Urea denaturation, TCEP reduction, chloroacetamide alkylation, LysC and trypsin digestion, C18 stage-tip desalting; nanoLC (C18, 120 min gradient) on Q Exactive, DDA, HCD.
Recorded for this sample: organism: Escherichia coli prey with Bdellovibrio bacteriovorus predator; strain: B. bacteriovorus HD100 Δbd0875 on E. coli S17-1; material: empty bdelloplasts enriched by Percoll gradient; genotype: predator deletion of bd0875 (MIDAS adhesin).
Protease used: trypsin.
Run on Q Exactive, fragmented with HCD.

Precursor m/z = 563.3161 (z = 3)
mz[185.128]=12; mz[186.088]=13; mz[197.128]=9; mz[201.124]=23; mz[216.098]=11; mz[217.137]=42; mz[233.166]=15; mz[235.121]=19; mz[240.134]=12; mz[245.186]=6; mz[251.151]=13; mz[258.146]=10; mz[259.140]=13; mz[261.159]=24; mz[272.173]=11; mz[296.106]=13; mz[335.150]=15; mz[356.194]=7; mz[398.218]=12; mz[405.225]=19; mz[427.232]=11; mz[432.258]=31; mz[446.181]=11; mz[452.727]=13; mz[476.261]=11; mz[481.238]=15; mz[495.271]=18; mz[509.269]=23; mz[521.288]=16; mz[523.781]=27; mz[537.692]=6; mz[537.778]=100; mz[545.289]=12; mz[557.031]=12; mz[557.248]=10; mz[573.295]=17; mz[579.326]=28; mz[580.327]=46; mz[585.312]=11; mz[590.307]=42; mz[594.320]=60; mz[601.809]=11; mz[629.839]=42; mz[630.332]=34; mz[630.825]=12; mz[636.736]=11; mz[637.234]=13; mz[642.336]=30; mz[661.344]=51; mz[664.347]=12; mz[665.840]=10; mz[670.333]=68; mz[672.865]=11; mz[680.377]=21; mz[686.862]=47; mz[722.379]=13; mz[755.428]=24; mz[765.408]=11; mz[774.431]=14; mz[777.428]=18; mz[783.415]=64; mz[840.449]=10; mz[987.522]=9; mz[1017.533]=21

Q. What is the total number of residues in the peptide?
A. Number of residues: 16.

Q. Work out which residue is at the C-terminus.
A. L/I, leucine or isoleucine.

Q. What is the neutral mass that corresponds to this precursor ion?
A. The value is 1686.926 Da, the product of (m/z − 1.00728) and 3.

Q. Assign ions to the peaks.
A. 245.186 -> y2 +LL, 258.146 -> b3 +LGS, 670.333 -> b6 +QFH, 783.415 -> b7 +I, 1017.533 -> b9 +PH, 509.269 -> b9++, 537.778 -> b10++ +G, 594.320 -> b11++ +L, 629.839 -> b12++ +A, 686.862 -> b13++ +N, 722.379 -> b14++ +A, 240.134 -> b3-H2O, 765.408 -> b7-H2O, 585.312 -> b11-H2O++, 642.336 -> a6, 356.194 -> int GLAN, 398.218 -> int FHI, 405.225 -> int IPHG, 476.261 -> int PHGLA, 495.271 -> int FHIP, 590.307 -> int PHGLAN

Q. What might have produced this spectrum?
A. LGSQFHIPHGLANALL - 99%

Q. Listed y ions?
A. y2.

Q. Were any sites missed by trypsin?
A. There are none.

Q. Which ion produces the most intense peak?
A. At m/z 537.778: b10++, corresponding to the first 10 residues (LGSQFHIPHG), charge 2+.